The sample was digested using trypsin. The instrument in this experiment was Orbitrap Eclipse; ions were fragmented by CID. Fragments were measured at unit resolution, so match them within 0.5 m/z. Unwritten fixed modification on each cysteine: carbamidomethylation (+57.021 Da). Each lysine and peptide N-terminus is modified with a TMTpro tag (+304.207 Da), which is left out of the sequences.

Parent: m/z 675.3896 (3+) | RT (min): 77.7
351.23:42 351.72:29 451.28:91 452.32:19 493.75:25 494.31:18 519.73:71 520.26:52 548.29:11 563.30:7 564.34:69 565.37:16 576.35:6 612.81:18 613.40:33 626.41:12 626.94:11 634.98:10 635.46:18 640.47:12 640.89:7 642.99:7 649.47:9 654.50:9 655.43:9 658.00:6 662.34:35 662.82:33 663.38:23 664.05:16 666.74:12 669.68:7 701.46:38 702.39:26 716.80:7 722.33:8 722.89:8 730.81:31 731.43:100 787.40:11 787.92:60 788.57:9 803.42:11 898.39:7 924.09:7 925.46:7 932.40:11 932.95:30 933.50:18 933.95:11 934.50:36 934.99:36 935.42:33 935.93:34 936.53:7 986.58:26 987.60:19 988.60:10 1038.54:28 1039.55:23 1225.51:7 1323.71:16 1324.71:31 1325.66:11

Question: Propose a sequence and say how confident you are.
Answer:
1. RDFTVDWVHLK | 0.99

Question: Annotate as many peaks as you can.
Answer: 351.23 -> y3^2, 451.28 -> y1, 452.32 -> y1 M+1, 493.75 -> y5^2, 519.73 -> b6^2, 548.29 -> a2, 564.34 -> y2, 565.37 -> y2 M+1, 576.35 -> b2, 612.81 -> b7^2, 662.34 -> b8^2, 669.68 -> prec-18^3, 701.46 -> y3, 730.81 -> b9^2, 787.92 -> b10^2, 986.58 -> y5, 987.60 -> y5 M+1, 1038.54 -> b6, 1323.71 -> b8